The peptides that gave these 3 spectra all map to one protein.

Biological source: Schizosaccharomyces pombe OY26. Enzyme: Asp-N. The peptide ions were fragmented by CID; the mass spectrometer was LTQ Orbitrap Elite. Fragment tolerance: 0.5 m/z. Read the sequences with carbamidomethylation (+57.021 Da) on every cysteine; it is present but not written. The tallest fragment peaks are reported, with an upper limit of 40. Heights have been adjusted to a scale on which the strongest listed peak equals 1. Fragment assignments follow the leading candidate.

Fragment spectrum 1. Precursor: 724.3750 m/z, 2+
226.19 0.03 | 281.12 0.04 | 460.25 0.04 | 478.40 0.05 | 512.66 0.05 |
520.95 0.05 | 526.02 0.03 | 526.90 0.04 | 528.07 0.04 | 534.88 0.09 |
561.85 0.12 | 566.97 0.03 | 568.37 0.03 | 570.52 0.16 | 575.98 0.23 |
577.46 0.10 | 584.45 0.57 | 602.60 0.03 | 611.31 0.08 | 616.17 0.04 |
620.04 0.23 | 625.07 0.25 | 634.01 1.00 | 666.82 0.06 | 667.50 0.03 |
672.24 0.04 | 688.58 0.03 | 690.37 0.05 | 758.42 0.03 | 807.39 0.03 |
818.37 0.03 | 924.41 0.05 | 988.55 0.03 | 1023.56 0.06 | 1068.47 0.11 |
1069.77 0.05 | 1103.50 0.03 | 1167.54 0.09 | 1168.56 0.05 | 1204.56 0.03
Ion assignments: 281.12 y2 +VY, 758.42 y6, 988.55 y8 +TE, 1103.50 y9 +D, 1204.56 y10 +T, 666.82 y11(2+) +K, 460.25 b4, 690.37 b6 +TE, 818.37 b7 +K, 1068.47 b9 +HI, 534.88 b9(2+), 1167.54 b10 +V, 584.45 b10(2+), 634.01 b11(2+) +V, 226.19 b2-18, 672.24 b6-18, 1168.56 b10 M+1
Peptide candidates:
1. DKTDTEKHIVVY, very strong

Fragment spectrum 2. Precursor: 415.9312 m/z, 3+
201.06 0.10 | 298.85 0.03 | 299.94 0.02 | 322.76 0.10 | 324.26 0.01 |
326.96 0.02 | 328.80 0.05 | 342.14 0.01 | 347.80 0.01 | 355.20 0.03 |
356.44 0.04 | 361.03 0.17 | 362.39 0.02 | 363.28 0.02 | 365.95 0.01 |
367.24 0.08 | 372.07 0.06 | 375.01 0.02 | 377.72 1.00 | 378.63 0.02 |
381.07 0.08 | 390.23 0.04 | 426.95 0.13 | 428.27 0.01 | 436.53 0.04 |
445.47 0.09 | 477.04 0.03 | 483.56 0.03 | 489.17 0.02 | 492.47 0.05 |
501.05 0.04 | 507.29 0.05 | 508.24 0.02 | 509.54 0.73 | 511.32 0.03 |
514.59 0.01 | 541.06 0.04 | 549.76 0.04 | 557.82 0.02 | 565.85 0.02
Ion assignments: 507.29 y4, 367.24 y6(2+) +LI, 445.47 y7(2+) +R, 509.54 y8(2+) +K, 377.72 y9(3+) +I, 477.04 b8(2+), 541.06 b9(2+) +K, 201.06 a2, 361.03 b9(3+) or b6-18(2+), 508.24 y4 M+1
Peptide candidates:
1. DIKRLIGRKF, very strong

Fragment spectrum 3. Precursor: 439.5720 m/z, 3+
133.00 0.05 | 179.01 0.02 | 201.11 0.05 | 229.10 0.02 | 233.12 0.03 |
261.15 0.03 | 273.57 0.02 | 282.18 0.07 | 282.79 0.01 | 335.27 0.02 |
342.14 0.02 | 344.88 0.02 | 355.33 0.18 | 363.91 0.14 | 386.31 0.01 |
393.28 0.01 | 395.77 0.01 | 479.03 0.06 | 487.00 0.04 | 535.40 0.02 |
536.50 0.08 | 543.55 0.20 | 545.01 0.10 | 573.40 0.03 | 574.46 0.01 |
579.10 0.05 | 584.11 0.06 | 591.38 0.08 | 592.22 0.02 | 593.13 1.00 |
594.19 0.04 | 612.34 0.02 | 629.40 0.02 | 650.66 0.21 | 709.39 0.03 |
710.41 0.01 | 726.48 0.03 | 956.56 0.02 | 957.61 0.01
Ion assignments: 133.00 y1 +N, 629.40 y5, 726.48 y6 +P, 363.91 y6(2+), 545.01 y9(2+) +KSF, 229.10 b2 +DI, 591.38 b5 +KSF, 344.88 b6(2+) +P, 487.00 b8(2+) +FH, 543.55 b9(2+) +I, 593.13 b10(2+) +V, 612.34 y5-17, 709.39 y6-17, 355.33 y6-17(2+), 573.40 b5-18, 201.11 a2, 574.46 b5-18 M+1, 592.22 b5 M+1, 710.41 y6-17 M+1
Peptide candidates:
1. DIKSFPFHIVN, very strong

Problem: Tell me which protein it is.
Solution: Endoplasmic reticulum chaperone BiP (bip1, P36604).

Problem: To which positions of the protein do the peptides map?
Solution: DIKRLIGRKF (100-109), DIKSFPFHIVN (117-127), DKTDTEKHIVVY (217-228).

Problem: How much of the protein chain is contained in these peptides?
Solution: 33/663 residues (5%).